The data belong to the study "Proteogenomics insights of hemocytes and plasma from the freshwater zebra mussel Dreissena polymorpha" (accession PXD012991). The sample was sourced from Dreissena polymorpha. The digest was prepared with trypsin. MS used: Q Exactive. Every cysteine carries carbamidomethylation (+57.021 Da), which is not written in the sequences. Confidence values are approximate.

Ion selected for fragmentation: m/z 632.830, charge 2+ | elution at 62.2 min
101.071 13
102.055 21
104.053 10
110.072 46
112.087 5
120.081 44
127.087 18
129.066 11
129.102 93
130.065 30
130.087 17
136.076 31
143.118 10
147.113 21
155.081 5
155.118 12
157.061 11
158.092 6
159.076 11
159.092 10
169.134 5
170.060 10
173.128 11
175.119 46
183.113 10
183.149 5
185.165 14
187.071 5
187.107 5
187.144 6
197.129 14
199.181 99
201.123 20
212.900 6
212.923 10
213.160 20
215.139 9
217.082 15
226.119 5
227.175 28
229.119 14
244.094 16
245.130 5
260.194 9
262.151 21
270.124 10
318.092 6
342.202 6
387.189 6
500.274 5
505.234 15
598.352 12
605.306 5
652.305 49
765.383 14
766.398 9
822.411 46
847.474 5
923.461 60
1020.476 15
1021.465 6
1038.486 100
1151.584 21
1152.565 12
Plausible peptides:
1. ILDTGIFNESR, probability 99%
Formula: C55H89N15O19
Monoisotopic mass: 1263.6459 Da
Intensity explained: 54%
Cleavages seen: 8 of 10
Residues the ladder does not order: N8-E9
Annotation: y9 1038.486, a2 199.181, y8 923.461, y5 652.305, y7 822.411, y1 175.119, imm(F) 120.081, b2 227.175, imm(E) 102.055, y2 262.151, int LD-CO 201.123, int NE 244.094, y9-H2O 1020.476, int DT 217.082, y4 505.234, int LD 229.119, y6 765.383, int TG 159.076, b3 342.202, int LDTG 387.189, y9-NH3 1021.465, y1-NH3 158.092, imm(R-NH3) 112.087, b5 500.274